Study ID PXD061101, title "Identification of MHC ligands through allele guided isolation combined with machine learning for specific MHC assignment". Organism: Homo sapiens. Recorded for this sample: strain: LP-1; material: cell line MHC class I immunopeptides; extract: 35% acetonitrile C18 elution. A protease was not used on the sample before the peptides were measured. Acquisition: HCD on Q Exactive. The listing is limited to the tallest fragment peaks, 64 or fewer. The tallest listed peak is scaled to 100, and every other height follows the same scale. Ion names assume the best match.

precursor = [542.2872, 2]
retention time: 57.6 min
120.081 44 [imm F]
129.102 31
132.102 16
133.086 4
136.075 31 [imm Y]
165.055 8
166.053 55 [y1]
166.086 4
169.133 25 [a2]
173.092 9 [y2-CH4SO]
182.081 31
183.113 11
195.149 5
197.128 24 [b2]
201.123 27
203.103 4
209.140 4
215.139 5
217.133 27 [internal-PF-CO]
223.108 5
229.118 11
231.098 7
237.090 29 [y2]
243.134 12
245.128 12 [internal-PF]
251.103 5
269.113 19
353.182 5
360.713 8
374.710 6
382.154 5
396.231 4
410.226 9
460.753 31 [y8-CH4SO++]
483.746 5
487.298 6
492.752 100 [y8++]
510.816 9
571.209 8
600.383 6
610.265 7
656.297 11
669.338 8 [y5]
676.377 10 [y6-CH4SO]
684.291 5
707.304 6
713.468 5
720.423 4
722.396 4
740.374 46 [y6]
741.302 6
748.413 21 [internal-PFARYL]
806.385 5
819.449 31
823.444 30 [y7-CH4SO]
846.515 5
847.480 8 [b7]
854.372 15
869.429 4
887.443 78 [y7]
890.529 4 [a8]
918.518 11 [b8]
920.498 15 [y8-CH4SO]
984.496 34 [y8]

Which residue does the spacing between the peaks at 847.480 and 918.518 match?
The match is alanine (A): gap 71.038, residue mass 71.037.

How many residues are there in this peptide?
Length: 9 residues.

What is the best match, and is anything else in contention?
VPFARYLAM(+15.99) - confident